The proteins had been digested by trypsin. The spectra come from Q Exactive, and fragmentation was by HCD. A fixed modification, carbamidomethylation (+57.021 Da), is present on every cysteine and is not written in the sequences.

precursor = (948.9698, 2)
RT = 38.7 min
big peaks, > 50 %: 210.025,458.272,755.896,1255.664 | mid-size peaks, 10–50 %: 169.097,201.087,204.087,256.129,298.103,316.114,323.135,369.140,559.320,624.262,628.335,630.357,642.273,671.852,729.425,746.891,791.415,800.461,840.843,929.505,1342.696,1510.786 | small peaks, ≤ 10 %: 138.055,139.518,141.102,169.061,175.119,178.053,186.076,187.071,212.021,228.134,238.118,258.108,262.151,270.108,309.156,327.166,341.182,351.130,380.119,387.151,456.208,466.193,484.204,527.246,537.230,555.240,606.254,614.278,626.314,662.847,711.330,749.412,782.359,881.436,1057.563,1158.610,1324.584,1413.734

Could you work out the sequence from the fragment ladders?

The neutral mass calculated from the precursor m/z 948.9698 and charge 2+ is 1895.925 Da.

Stepping through the y ions from the C-terminus, beginning from water plus a proton (19.018):
y1 175.119: +156.101 = R
y2 262.151: +87.032 = S
y4 458.272: +196.121 = a gap that could be P + V
y5 559.320: +101.048 = T
y6 630.357: +71.037 = A
y7 729.425: +99.068 = V
y8 800.461: +71.036 = A
y9 929.505: +129.044 = E
y10 1057.563: +128.058 = Q
y11 1158.610: +101.047 = T
y12 1255.664: +97.054 = P
y13 1342.696: +87.032 = S
y14 1413.734: +71.038 = A
y15 1510.786: +97.052 = P
From the end of the y ladder to the whole peptide (MH+): 386.15 = an unresolved gap

Start at 1.007 (a proton) and follow the b series from the N-terminus:
b? 187.071: +186.064 = a gap that could be W, or A + D, or E + G
b? 316.114: +129.043 = E
b? 387.151: +71.037 = A
b? 484.204: +97.053 = P
b? 555.240: +71.036 = A
b? 642.273: +87.033 = S

From these steps alone: [gap 186.064]EAPASPTQEAVAT[gap 196.121]SR.

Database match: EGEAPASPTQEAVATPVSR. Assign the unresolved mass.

186.064: EG, 186.064 by calculation
196.121: PV, 196.121 by calculation
Calculated mass 1895.922 Da; observed 1895.925 Da.

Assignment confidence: almost certain
Peak labels: 141.102 is int(AP-CO) | 169.061 is b2-H2O | 169.097 is int(AP) | 175.119 is y1 | 187.071 is b2 | 201.087 is int(EA) | 238.118 is int(PAS-H2O) | 256.129 is int(PAS) | 258.108 is int(QE) | 262.151 is y2 | 298.103 is b3-H2O | 309.156 is int(PTQ-H2O) | 316.114 is b3 | 327.166 is int(PTQ) | 369.140 is b4-H2O | 387.151 is b4 | 456.208 is a5 | 458.272 is y4 | 466.193 is b5-H2O | 484.204 is b5 | 527.246 is a6 | 537.230 is b6-H2O | 555.240 is b6 | 559.320 is y5 | 614.278 is a7 | 624.262 is b7-H2O | 626.314 is int(PTQEAV) | 628.335 is y12^2 | 630.357 is y6 | 642.273 is b7 | 662.847 is y13-H2O^2 | 671.852 is y13^2 | 729.425 is y7 | 746.891 is y15-H2O^2 | 755.896 is y15^2 | 791.415 is y16^2 | 800.461 is y8 | 929.505 is y9 | 1057.563 is y10 | 1158.610 is y11 | 1255.664 is y12 | 1342.696 is y13 | 1413.734 is y14 | 1510.786 is y15